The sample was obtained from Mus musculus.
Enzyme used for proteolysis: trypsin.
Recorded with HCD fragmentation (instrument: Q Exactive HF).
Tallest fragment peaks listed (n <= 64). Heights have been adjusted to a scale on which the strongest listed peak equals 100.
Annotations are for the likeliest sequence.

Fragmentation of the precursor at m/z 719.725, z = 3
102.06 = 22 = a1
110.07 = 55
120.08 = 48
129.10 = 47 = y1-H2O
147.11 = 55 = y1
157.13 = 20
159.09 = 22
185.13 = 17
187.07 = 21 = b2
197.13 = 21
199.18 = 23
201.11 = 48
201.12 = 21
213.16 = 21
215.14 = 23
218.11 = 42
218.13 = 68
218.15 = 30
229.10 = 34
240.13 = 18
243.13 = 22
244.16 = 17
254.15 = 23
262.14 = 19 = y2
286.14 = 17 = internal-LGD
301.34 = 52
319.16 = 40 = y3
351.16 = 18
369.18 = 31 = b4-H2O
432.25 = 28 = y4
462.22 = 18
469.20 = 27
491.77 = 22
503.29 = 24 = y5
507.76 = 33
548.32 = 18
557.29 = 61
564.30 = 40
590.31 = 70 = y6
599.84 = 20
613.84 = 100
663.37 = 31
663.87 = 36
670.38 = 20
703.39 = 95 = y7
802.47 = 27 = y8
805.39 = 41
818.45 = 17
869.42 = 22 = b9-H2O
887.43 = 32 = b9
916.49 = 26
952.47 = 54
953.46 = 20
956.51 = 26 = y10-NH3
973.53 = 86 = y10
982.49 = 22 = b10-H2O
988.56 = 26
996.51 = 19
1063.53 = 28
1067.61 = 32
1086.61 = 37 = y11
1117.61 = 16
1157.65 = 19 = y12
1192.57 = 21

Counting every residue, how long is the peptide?
It has 22 residues.

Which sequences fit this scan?
- EGISINCGLLALGNVISALGDK, probability 0.99